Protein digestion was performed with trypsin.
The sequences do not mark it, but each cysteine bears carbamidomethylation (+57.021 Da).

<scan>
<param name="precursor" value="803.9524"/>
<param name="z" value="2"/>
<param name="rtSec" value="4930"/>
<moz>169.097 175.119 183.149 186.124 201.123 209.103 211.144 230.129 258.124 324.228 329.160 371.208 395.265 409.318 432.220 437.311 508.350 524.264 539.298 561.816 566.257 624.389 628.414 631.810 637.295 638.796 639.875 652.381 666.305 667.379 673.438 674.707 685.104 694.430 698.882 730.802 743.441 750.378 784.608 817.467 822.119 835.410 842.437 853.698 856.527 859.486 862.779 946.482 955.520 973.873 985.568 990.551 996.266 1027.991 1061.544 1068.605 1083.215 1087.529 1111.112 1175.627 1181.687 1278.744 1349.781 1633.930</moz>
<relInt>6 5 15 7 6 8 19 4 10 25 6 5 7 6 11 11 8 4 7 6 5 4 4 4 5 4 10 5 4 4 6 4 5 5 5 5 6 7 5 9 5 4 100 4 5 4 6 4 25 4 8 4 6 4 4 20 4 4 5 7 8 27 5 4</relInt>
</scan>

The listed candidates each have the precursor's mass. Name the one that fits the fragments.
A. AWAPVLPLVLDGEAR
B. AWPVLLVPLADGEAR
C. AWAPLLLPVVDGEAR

Option: C; peptide: AWAPLLLPVVDGEAR.

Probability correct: 0.99
Fragment matches:
169.097: AP internal
175.119: y1
183.149: PL-CO internal
211.144: PL internal
230.129: a2
258.124: b2
324.228: PLL internal
329.160: b3
395.265: APLL internal
432.220: y4
437.311: PLLL internal
539.298: b5
624.389: a6
639.875: y12^2
652.381: b6
842.437: y8
955.520: y9
1068.605: y10
1181.687: y11
1278.744: y12
1349.781: y13